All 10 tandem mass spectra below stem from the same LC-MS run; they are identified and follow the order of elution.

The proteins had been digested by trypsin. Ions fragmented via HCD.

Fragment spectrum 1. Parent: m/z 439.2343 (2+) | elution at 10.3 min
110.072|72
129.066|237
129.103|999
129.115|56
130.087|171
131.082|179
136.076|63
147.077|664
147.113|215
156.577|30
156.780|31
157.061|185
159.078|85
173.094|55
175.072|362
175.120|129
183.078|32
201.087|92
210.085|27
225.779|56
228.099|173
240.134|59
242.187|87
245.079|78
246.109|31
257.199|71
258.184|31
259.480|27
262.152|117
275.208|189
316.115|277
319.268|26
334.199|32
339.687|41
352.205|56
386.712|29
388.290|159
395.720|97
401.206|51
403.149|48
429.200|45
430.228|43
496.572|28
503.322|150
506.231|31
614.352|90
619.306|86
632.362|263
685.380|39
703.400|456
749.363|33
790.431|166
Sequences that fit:
1. SSAEDLKK | secure
Mods: none; Chemical formula: C36H64N10O15; Theoretical neutral mass: 876.4553 Da; Cleavages seen: 7 of 7; Order not fixed by the main ion series: none
Marked peaks: y1-H2O 129.10, a2 147.08, y6 703.40, b2 175.07, int(AED) 316.12, y5 632.36, y1 147.11, y2 275.21, b2-H2O 157.06, int(SA-CO) 131.08, b3-H2O 228.10, y1-NH3 130.09, y7 790.43, y3 388.29, y4 503.32, y7++ 395.72, int(AE) 201.09, y5-H2O 614.35, int(LK) 242.19, int(SA) 159.08, int(ED) 245.08, y2-H2O 257.20, y6++ 352.21, int(AE-CO) 173.09, int(SAED) 403.15, int(AEDL) 429.20, parent-H2O++ 430.23, int(AE-H2O) 183.08, b3 246.11, y2-NH3 258.18, y7-H2O++ 386.71

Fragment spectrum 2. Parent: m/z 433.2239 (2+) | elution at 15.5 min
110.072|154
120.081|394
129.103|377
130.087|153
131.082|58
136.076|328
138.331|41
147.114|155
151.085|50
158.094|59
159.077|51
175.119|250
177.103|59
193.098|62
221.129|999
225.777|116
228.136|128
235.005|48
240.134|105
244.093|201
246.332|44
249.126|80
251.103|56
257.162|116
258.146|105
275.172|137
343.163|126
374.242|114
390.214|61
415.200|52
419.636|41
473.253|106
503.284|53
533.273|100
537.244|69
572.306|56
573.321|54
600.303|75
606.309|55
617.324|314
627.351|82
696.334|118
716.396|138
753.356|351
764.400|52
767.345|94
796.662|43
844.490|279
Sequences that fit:
1. TFNEVQK | secure
Mods: none; Chemical formula: C38H60N10O13; Theoretical neutral mass: 864.4341 Da; Cleavages seen: 6 of 6; Order not fixed by the main ion series: none
Marked peaks: a2 221.13, F immonium 120.08, y1-H2O 129.10, y5 617.32, y1 147.11, y1-NH3 130.09, y2 275.17, int(NEV) 343.16, y2-H2O 257.16, y3 374.24, y2-NH3 258.15, b2 249.13, y5-NH3 600.30, y4 503.28, y6 764.40

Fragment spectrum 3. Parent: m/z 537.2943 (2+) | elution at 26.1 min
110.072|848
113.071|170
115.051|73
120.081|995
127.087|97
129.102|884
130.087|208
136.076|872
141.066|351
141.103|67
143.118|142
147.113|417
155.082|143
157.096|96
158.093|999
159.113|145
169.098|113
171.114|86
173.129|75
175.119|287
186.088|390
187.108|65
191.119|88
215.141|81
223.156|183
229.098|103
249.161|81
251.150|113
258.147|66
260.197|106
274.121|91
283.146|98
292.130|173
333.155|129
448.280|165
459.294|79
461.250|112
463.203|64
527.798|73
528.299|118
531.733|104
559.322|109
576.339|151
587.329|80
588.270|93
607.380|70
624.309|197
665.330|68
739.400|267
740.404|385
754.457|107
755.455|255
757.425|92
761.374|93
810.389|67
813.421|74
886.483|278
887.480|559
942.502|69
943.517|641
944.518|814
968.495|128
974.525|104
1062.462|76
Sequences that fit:
1. VSDAEIALQK | probable
Mods: none; Chemical formula: C46H80N12O17; Theoretical neutral mass: 1072.5764 Da; Cleavages seen: 4 of 9; Order not fixed by the main ion series: D3-I6, A7-Q9
Marked peaks: y1-H2O 129.10, y8 887.48, y1 147.11, y1-NH3 130.09, a2 159.11, b2-H2O 169.10, y9 974.53, y4 459.29, y2-NH3 258.15, b2 187.11
Another precursor seems to contribute: NAFYQSTIK/2 at m/z 536.28, with b2 186.09, y2 260.20, b3 333.16, y4 448.28, y5 576.34, y6 739.40

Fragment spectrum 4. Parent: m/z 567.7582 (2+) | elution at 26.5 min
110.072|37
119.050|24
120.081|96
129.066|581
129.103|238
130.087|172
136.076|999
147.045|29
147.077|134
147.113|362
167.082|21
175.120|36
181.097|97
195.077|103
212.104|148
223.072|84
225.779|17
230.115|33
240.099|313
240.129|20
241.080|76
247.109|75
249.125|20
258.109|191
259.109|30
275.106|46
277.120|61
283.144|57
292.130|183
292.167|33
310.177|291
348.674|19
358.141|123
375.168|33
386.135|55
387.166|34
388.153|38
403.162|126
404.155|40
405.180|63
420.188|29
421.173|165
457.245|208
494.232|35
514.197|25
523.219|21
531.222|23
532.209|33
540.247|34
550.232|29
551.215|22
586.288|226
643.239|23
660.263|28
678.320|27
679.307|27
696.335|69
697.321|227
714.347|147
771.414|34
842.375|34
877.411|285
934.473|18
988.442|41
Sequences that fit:
1. EQYQEFYK | secure
Mods: none; Chemical formula: C53H71N11O17; Theoretical neutral mass: 1133.5029 Da; Cleavages seen: 6 of 7; Order not fixed by the main ion series: E1-Q2
Marked peaks: Y immonium 136.08, y1 147.11, b2-H2O 240.10, y2 310.18, y6 877.41, y1-H2O 129.10, y5-NH3 697.32, y4 586.29, y3 457.25, b2 258.11, int(QY) 292.13, y1-NH3 130.09, b3 421.17, y5 714.35, b3-H2O 403.16, F immonium 120.08, b2-NH3 241.08, y5-H2O 696.34, int(QEF) 405.18, int(EF) 277.12, y7-NH3 988.44, y7-H2O++ 494.23, int(QEF-H2O) 387.17, y2-H2O 292.17, b4-NH3 532.21, a2 230.12, int(EF-H2O) 259.11, int(QYQ) 420.19, b5-H2O 660.26, b4-H2O 531.22, int(EF-CO) 249.13, y5-H2O++ 348.67

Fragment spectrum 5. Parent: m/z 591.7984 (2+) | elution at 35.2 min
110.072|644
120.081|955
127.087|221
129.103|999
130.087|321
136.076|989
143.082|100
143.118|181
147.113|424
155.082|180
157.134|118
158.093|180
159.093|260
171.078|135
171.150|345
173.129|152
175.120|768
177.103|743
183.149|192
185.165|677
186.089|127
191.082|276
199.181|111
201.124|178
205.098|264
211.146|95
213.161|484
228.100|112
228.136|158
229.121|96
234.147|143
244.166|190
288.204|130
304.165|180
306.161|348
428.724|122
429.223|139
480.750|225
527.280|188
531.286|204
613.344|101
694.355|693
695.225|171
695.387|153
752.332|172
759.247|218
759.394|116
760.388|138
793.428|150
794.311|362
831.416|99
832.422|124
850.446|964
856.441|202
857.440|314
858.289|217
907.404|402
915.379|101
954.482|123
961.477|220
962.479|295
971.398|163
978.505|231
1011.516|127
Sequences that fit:
1. GFQGVYNLER | secure
Mods: none; Chemical formula: C53H79N15O16; Theoretical neutral mass: 1181.5829 Da; Cleavages seen: 7 of 9; Order not fixed by the main ion series: G1-F2, N7-L8
Marked peaks: Y immonium 136.08, y7 850.45, F immonium 120.08, y1 175.12, a2 177.10, y5 694.36, b2 205.10, y8 978.51, y8-H2O++ 480.75, y8-NH3 961.48, y4 531.29, y1-NH3 158.09, y2 304.17, y6 793.43

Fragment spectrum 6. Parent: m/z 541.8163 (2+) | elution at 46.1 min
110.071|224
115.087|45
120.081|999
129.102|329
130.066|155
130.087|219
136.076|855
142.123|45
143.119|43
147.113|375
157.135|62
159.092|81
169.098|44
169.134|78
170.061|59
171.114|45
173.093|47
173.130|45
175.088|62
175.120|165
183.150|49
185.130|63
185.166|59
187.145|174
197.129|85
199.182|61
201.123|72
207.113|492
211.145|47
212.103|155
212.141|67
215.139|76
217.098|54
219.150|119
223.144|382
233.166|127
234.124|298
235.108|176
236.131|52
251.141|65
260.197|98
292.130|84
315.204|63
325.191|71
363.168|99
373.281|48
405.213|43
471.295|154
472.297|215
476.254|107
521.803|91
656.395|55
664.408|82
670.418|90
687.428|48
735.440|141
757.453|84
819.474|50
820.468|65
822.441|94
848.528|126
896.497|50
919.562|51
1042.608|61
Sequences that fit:
1. YALAYQLLK | secure
Mods: none; Chemical formula: C53H83N11O13; Theoretical neutral mass: 1081.6172 Da; Cleavages seen: 7 of 8; Order not fixed by the main ion series: Y5-Q6
Marked peaks: Y immonium 136.08, a2 207.11, y1 147.11, y1-H2O 129.10, y1-NH3 130.09, b2 235.11, y6 735.44, y7 848.53, int(LAYQ) 476.25, int(AYQ) 363.17, y2 260.20, y5 664.41, b2-H2O 217.10, y8 919.56, y3 373.28, int(YQL) 405.21

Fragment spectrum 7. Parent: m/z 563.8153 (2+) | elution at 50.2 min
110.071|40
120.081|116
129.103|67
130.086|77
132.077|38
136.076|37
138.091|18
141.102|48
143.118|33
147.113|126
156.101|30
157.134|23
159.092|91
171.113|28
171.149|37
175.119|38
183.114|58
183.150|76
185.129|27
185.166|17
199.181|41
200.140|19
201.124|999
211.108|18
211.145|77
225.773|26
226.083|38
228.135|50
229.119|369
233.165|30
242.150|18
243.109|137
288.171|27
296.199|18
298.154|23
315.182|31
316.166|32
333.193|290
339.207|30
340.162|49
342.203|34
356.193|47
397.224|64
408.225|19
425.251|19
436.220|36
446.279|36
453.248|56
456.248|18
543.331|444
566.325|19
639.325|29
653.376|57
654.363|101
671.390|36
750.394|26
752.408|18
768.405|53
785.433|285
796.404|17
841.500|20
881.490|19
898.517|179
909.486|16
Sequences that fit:
1. DLINQPIWK | secure
Mods: none; Chemical formula: C53H83N13O14; Theoretical neutral mass: 1125.6182 Da; Cleavages seen: 7 of 8; Order not fixed by the main ion series: D1-L2
Marked peaks: a2 201.12, y4 543.33, b2 229.12, y2 333.19, y6 785.43, y7 898.52, int(NQ) 243.11, y1 147.11, y5-NH3 654.36, W immonium 159.09, y1-NH3 130.09, int(PI) 211.15, int(PI-CO) 183.15, y1-H2O 129.10, int(PIW) 397.22, int(INQP) 453.25, y6-NH3 768.41, int(IN) 228.14, int(NQP) 340.16, int(INQ) 356.19, y5 671.39, y3 446.28, b3 342.20, y2-NH3 316.17, y2-H2O 315.18, int(QPI) 339.21, int(IN-CO) 200.14, y7-NH3 881.49, b2-H2O 211.11, b4 456.25

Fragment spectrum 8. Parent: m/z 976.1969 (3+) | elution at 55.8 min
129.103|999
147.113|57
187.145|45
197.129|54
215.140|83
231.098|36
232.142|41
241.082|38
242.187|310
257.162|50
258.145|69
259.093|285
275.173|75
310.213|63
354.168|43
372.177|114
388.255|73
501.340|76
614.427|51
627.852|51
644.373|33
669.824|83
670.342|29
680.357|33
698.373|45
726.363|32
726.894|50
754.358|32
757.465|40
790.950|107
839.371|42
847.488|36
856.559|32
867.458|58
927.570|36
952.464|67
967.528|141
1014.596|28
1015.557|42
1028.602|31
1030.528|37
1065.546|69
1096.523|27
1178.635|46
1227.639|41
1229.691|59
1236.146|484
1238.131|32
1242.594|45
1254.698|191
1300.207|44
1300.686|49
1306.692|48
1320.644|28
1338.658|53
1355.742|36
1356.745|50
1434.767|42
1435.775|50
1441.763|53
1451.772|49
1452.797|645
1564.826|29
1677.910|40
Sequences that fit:
1. ITIKPQTDRWVFPDTNSGIIVLAEGR | probable
Mods: none; Chemical formula: C132H212N36O39; Theoretical neutral mass: 2925.5712 Da; Cleavages seen: 11 of 25; Order not fixed by the main ion series: I1-T2, P5-D8, R9-F12, P13-D14, T15-N16, G18-I19, V21-E24, G25-R26
Marked peaks: y22++ 1236.15, b2 215.14, int(SGI) 258.15, b3-H2O 310.21, y12 1229.69, b2-H2O 197.13, y14 1441.76, y24++ 1356.75, y21-H2O++ 1178.64, a2 187.15, y23++ 1300.21, y18++ 1015.56, y22-NH3++ 1227.64, y2 232.14, y7 757.47, y9 927.57, y6 644.37, y10 1014.60

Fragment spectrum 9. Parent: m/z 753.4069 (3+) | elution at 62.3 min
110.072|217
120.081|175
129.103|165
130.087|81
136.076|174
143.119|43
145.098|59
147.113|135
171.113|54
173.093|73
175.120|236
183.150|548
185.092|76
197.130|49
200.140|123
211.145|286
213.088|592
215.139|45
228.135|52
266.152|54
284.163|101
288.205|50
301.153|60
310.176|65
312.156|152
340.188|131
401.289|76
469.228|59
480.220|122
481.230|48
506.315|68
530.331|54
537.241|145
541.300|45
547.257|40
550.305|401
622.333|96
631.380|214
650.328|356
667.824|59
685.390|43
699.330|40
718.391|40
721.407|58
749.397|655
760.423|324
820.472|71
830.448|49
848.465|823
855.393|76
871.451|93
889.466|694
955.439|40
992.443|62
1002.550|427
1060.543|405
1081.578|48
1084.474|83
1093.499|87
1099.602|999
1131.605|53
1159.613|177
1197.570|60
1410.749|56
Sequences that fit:
1. DAGVHGLVVPDVPLEETEILR | secure
Mods: none; Chemical formula: C100H164N26O33; Theoretical neutral mass: 2257.1954 Da; Cleavages seen: 15 of 20; Order not fixed by the main ion series: D1-H5, P10-D11
Marked peaks: y9 1099.60, b9 848.47, y7 889.47, b8 749.40, int(PD) 213.09, int(PL-CO) 183.15, y8 1002.55, b11 1060.54, y9++ 550.31, b7 650.33, y6 760.42, int(PL) 211.15, y1 175.12, H immonium 110.07, y5 631.38, b12 1159.61, int(VPD) 312.16, b6 537.24, int(PLE) 340.19, b5 480.22, a7 622.33, y7-H2O 871.45, y3 401.29, int(PD-CO) 185.09, a9 820.47, int(PLEE) 469.23, a8 721.41, y12 1410.75, y4 530.33, int(GL) 171.11, int(AGV) 228.14, y2 288.21, b9-H2O 830.45, int(VP) 197.13, y9-H2O++ 541.30, int(GL-CO) 143.12

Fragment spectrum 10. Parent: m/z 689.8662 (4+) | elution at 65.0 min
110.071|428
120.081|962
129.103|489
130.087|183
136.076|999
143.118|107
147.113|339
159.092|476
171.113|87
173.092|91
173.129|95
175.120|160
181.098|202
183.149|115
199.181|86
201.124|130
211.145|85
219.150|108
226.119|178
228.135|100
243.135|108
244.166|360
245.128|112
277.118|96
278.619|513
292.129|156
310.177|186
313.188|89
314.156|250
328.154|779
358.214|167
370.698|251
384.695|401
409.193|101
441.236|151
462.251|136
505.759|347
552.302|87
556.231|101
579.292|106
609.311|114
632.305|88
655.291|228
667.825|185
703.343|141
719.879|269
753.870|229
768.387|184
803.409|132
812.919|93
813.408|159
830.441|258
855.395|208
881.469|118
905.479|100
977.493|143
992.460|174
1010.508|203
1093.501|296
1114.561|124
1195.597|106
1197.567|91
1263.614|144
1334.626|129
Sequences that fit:
1. YQGKPFLAQVWPGAVHFPDFLNPK | probable
Mods: none; Chemical formula: C135H190N32O31; Theoretical neutral mass: 2755.4275 Da; Cleavages seen: 9 of 23; Order not fixed by the main ion series: Y1-Q2, G3-A8, Q9-V10, P12-V15, H16-F17, P18-L21
Marked peaks: Y immonium 136.08, F immonium 120.08, y1-H2O 129.10, W immonium 159.09, H immonium 110.07, y2 244.17, y1 147.11, y13++ 719.88, y7 830.44, y1-NH3 130.09, int(PGA) 226.12, y3 358.21, y7-NH3 813.41, b2 292.13, y9 1114.56, b16-H2O++ 881.47, int(PGAVHF) 609.31, b8 905.48, int(GAV) 228.14, y14++ 812.92, int(LAQ) 313.19